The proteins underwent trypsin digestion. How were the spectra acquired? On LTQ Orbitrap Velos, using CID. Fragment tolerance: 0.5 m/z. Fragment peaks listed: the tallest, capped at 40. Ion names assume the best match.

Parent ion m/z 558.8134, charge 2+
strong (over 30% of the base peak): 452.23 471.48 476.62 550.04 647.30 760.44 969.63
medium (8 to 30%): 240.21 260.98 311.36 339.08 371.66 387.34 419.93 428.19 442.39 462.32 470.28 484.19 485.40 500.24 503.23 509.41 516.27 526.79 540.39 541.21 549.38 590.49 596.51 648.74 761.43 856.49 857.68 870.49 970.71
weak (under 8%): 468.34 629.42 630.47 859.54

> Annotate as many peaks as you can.
503.23 is y4+, 647.30 is y6+ +GS, 760.44 is y7+ +I, 859.54 is y8+ +V, 470.28 is b5+, 856.49 is b9+, 969.63 is b10+ +L, 629.42 is y6-H2O+, 240.21 is b3-H2O+, 452.23 is b5-H2O+, 485.40 is b10++ or y4-H2O+, 509.41 is y10++ or b6-H2O+, 550.04 is prec-H2O++, 761.43 is y7+ M+1, 857.68 is b9+ M+1, 970.71 is b10+ M+1

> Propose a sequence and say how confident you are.
VGTVIGSNKLE 99%

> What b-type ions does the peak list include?
b5, b9 and b10.

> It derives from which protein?
Poly [ADP-ribose] polymerase 1 (PARP1, P09874), residues 592 to 602.

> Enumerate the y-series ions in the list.
y4, y6, y7 and y8.

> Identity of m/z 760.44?
m/z 760.44 is assigned as y7+, that is, the last 7 residues (IGSNKLE), charge 1+.